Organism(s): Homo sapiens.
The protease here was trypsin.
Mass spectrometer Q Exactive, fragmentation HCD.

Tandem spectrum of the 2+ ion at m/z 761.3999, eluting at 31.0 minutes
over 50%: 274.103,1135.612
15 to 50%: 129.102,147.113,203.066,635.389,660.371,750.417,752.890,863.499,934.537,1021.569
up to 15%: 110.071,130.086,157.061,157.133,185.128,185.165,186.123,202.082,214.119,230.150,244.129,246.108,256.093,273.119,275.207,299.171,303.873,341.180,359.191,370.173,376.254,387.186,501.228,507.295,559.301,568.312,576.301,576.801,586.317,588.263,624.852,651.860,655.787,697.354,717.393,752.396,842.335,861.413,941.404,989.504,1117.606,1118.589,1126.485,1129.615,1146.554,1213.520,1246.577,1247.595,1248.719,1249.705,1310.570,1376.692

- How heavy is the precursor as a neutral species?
  In daltons, 1520.785, from (m/z − 1.00728) × 2.

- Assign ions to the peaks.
  y1 +K 147.113
y2 +K 275.207
y3 +T 376.254
y4 +M 507.295
y5 +K 635.389
y6 +D 750.417
y7 +I 863.499
y8 +A 934.537
y9 +S 1021.569
y10 +N 1135.612
y10++ 568.312
y11++ +L 624.852
y12++ +A 660.371
b2 +SD 203.066
b3 +A 274.103
b4 +L 387.186
b5 +N 501.228
b6 +S 588.263
b11 1146.554
b12 +T 1247.595
y1-H2O 129.102
y1-NH3 130.086
y10-H2O 1117.606
y10-NH3 1118.589
y10-H2O++ 559.301
y12-NH3++ 651.860
b3-H2O 256.093
a3 246.108
a4 359.191
precursor-H2O++ 752.396
precursor-NH3++ 752.890
internal AL-CO 157.133
internal AL 185.128
internal NS 202.082
internal TK 230.150
internal DK 244.129
internal NSA 273.119
internal ALN 299.171

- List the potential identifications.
  1. SDALNSAIDKMTKK [near certain]

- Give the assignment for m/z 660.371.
  m/z 660.371 is due to y12++, that is, the last 12 residues (ALNSAIDKMTKK), charge 2+.